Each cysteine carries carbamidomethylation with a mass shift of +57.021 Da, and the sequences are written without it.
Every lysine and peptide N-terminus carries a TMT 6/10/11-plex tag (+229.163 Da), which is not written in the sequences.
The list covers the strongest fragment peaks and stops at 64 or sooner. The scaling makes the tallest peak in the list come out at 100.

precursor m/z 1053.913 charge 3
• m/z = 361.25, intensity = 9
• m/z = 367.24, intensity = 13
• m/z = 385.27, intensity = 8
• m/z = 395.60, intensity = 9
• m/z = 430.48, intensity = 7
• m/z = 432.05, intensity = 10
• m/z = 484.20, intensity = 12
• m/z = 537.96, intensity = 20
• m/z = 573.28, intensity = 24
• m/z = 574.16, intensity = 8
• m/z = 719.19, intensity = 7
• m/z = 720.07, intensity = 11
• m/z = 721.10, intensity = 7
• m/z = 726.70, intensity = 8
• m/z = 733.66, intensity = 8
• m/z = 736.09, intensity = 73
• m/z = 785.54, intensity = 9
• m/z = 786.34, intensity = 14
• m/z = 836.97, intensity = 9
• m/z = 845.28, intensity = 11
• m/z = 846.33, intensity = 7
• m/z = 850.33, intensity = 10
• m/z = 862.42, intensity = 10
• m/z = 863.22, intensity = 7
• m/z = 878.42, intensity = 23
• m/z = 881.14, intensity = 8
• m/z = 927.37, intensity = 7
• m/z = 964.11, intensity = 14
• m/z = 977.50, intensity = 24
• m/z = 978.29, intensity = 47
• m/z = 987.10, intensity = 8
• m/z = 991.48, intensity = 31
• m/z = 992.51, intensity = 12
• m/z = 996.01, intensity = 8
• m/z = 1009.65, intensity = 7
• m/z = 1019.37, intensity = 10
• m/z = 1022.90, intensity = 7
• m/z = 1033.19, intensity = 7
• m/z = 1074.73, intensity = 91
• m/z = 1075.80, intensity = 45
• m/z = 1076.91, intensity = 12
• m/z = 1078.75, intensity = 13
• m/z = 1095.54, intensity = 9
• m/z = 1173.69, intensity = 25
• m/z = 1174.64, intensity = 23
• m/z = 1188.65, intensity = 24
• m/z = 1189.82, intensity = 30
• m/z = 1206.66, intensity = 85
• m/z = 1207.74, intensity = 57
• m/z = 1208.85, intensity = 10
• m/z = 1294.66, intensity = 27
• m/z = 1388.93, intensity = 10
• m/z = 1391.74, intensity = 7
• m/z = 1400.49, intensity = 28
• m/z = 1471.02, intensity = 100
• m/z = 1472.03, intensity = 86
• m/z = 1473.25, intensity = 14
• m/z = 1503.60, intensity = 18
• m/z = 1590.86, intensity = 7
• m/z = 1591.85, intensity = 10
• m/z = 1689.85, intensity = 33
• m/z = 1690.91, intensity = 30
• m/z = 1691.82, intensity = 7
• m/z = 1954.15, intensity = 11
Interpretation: MPDFSALSQPGTEVPSLVPDEKK
Certainty: very strong, 99%
Modified residues: only the fixed ones; Theoretical neutral mass: 3158.7142 Da; Bonds covered: 11 of 22; From protein: Nascent polypeptide-associated complex subunit alpha (PAPYR_5623, A0ABQ8UHE0); Residues: 132-154; Measured neutral mass: 3158.717 Da; Order not fixed by the main ion series: P2-D3, F4-A6, S8-Q9, P10-E13, P15-L17, P19-D20
Identified fragments:
b1: 361.25
y2++: 367.24
y3++: 432.05
y5++: 537.96
b3: 573.28
b3 isotope: 574.16
y2: 733.66
y9++: 736.09
y10++ or y18+++: 785.54
b14++: 845.28
y11++ or a6: 850.33
y3: 862.42
y3 isotope: 863.22
b6: 878.42
y4 or y14++: 977.50
b7: 991.48
b7 isotope: 992.51
y5: 1074.73
y5 isotope: 1075.80
y6: 1173.69
y6 isotope: 1174.64
b9-H2O: 1188.65
b9: 1206.66
b9 isotope: 1207.74
y20++: 1294.66
y22++: 1400.49
y9: 1471.02
y9 isotope: 1472.03
b13: 1590.86
b14: 1689.85
b14 isotope: 1690.91
y14: 1954.15

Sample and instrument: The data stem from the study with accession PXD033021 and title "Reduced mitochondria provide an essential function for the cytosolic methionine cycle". The sample was prepared from Paratrimastix pyriformis. Recorded for this sample: material: cells; tmt channels: differential centrifugation subcellular fractions (LOPIT). The digesting enzyme was trypsin. Precursors were fragmented using CID; instrument: Orbitrap Fusion. Expect fragment mass errors of up to 0.5 m/z.